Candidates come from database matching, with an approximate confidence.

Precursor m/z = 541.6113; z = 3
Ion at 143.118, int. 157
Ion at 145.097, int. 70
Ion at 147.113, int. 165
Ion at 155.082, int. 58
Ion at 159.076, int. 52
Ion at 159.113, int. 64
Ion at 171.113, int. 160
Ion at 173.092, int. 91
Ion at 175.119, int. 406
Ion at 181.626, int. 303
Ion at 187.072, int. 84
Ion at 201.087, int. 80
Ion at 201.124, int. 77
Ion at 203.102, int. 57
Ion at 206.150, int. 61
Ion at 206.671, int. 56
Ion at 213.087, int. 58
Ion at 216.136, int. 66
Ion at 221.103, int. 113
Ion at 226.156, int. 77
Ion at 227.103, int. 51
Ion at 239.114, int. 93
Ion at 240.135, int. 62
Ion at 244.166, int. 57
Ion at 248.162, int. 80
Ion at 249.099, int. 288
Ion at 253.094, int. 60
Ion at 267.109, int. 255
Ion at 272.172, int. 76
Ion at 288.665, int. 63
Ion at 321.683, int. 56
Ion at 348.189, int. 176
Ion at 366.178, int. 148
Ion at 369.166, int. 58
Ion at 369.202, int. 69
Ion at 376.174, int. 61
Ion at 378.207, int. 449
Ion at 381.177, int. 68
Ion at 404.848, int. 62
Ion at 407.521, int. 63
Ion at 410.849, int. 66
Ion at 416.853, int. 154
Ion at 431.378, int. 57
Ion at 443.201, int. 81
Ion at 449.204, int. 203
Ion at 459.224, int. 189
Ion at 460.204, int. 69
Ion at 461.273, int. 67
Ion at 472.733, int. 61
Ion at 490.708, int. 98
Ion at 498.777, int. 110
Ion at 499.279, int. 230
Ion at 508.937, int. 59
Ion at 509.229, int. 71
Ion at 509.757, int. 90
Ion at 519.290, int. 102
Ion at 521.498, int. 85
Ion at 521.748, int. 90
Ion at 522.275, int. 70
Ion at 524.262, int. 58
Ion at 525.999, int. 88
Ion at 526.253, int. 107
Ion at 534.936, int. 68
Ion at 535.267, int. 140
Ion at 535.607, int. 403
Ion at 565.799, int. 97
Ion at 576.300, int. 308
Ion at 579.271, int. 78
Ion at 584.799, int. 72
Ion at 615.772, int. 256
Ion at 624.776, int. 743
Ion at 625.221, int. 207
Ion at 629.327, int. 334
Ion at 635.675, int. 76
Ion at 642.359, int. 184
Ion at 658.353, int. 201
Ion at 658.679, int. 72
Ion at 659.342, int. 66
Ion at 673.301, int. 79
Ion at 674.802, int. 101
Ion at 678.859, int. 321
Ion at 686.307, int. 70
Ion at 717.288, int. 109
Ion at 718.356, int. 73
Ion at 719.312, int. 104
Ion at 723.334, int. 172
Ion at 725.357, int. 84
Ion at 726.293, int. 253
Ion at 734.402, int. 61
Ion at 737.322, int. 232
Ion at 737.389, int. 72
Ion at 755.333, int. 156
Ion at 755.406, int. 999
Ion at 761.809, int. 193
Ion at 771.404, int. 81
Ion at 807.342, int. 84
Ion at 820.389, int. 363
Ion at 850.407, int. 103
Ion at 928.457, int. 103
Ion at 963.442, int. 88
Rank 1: EHVGASSSLPPREEK
Estimated confidence: 0.99
Alternatives: none found
Mods: none; Elemental formula: C68H111N21O25; Calculated mass: 1621.8060 Da; Precursor error: +3.7 ppm; Matched intensity: 32%; Backbone bonds with an ion: 7 of 14; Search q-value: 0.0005; Observed mass: 1621.812 Da
Assigned peaks: 147.113 = y1; 203.102 = y3²⁺; 239.114 = a2; 249.099 = b2-H2O; 267.109 = b2; 366.178 = b3; 369.166 = b8-H2O²⁺; 369.202 = y6-H2O²⁺; 378.207 = y6²⁺; 535.607 = precursor-H2O³⁺; 629.327 = y12²⁺; 658.353 = y5; 678.859 = y13²⁺; 737.322 = b8-H2O; 737.389 = y6-H2O; 755.333 = b8; 755.406 = y6; 850.407 = b9-H2O
Another precursor seems to contribute: HTHIDKPDC(+57.02)SGPPM(+15.99)DISNK (4+), giving 348.189 = y3; 376.174 = b3; 461.273 = y4; 576.300 = y5; 723.334 = y6; 820.389 = y7

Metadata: Sample origin: Cricetulus griseus. The sample: strain: CHO-K1GS (non-antibody producing); material: cell pellet; medium: CD FortiCHO with 4 mM L-glutamine; treatment: cycloheximide before harvest; dose: 100 µg/ml for 5 min; time: 96 h (exponential phase). The digesting enzyme was trypsin. The spectra come from Orbitrap Eclipse, and fragmentation was by HCD.